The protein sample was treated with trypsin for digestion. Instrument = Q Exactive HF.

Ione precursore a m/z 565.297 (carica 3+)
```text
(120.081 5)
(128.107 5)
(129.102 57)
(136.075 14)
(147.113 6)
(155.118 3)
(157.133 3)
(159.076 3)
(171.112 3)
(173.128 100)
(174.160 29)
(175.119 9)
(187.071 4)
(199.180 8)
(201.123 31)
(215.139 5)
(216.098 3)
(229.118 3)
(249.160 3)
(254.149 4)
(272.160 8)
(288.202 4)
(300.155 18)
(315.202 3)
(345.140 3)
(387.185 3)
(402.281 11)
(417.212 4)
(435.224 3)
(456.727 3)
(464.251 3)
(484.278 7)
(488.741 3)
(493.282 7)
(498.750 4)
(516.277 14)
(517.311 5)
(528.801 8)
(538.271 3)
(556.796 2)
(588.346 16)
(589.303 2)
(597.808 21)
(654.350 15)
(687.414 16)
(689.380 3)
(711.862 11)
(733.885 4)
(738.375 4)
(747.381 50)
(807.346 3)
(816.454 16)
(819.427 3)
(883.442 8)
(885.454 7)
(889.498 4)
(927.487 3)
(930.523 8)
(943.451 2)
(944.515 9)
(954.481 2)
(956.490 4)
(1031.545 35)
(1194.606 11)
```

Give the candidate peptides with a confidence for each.
1. TVADLYSQEVADKVR	99%

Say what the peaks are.
175.12 y1 | 402.28 y3 | 517.31 y4 | 588.35 y5 | 687.41 y6 | 816.45 y7 | 944.52 y8 | 1031.55 y9 | 516.28 y9^2 | 1194.61 y10 | 597.81 y10^2 | 654.35 y11^2 | 711.86 y12^2 | 747.38 y13^2 | 201.12 b2 | 272.16 b3 | 387.19 b4 | 927.49 y8-NH3 | 464.25 y8-NH3^2 | 738.38 y13-H2O^2 | 254.15 b3-H2O | 173.13 a2 | 159.08 int(AD-CO) | 171.11 int(VA) | 187.07 int(AD) | 216.10 int(SQ) | 229.12 int(DL) | 300.16 int(ADL) | 345.14 int(SQE) | 136.08 immonium Y

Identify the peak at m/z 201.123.
m/z 201.123 is labelled b2, which refers to the first 2 residues (TV), charge 1+.

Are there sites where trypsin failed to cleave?
The chain stayed uncut after K13, which makes 1.

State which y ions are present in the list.
y1, y3, y4, y5, y6, y7, y8, y9, y10, y11, y12 and y13.

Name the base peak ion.
Assignment for m/z 173.128: a2, i.e. the first 2 residues (TV), charge 1+, minus CO.